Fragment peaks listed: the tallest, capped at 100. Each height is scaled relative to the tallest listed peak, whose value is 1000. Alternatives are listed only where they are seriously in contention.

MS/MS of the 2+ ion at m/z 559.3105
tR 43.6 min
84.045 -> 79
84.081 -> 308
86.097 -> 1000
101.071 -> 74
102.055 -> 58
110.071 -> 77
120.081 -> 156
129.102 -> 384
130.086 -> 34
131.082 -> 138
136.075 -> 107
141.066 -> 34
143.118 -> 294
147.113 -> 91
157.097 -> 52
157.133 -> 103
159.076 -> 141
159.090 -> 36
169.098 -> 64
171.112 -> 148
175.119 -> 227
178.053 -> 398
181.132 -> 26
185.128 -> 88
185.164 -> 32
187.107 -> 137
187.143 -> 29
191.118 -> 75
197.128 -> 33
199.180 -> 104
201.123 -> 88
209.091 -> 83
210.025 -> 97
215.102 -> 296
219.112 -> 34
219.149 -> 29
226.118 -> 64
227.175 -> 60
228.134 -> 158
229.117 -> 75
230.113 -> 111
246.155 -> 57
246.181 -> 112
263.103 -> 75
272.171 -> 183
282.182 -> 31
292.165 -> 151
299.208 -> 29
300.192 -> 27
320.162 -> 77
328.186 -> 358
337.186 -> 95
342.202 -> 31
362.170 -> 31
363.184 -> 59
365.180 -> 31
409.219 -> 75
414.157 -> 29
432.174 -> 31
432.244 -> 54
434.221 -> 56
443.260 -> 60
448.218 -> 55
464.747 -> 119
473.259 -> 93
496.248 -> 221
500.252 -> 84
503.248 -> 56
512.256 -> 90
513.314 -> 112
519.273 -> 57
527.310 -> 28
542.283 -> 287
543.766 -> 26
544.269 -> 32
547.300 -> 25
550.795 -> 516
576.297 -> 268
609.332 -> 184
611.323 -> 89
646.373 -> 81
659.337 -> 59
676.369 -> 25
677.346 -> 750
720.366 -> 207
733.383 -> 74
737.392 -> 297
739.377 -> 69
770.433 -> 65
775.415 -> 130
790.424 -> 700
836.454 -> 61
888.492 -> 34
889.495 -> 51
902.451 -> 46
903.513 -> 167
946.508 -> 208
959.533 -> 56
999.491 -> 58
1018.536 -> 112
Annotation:
147.113  y1
246.181  y2
432.244  y4
519.273  y5
576.297  y6
677.346  y7
790.424  y8
903.513  y9
1018.536  y10
215.102  b2
328.186  b3
129.102  y1-H2O
130.086  y1-NH3
659.337  y7-H2O
187.107  a2
300.192  a3
550.795  precursor-NH3++
342.202  internal-DLL
84.045  immonium E-H2O
84.081  immonium K-NH3
86.097  immonium L/I
102.055  immonium E
Best hit: VDLLTGSGEVK
Estimated confidence: 99%
PTMs: none | Molecular formula: C48H84N12O18 | Calculated mass: 1116.6027 Da | Precursor error: +3.4 ppm | Bond coverage: 9 of 10 | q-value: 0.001 | Protein: DUF4097 domain-containing protein (RAM_32345, A0A9R0P267) | Protein positions: 151-161 | Order taken from the database: G8-E9

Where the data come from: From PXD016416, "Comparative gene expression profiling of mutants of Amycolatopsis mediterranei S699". Sample species: Amycolatopsis mediterranei S699. Experimental condition: material: cells. The protein sample was treated with trypsin for digestion. These spectra were measured on Q Exactive.